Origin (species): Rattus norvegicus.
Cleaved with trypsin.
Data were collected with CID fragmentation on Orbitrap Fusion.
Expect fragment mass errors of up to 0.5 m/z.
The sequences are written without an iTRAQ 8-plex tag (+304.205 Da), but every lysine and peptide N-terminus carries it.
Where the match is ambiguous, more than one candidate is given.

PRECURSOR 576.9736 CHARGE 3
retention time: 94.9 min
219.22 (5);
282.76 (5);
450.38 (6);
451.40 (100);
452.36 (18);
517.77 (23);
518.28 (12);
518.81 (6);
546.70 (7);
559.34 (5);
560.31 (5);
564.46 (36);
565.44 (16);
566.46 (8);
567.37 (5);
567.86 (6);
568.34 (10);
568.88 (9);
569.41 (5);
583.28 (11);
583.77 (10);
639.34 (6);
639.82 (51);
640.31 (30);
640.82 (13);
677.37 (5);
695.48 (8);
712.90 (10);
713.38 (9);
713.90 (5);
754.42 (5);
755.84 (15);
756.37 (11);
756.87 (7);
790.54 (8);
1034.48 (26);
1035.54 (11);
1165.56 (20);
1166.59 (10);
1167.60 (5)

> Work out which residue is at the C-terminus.
K = lysine.

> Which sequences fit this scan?
NEEIDEMIK
Match confidence: confident

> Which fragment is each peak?
y1 (451.40); y2 (564.46); y2 2+ (282.76); y3 (695.48); b3 (677.37); b4 (790.54); b6 (1034.48); b6 2+ (517.77); b7 (1165.56); b7 2+ (583.28); b8 2+ (639.82); y1 13C (452.36); y2 13C (565.44); b6 13C (1035.54); b7 13C (1166.59)

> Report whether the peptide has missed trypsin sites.
No site was missed.

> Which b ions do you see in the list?
b3, b4, b6, b7 and b8.

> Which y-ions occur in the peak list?
y1, y2 and y3.

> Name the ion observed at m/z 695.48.
You are looking at y3 at m/z 695.48, which corresponds to the last 3 residues (MIK), charge 1+.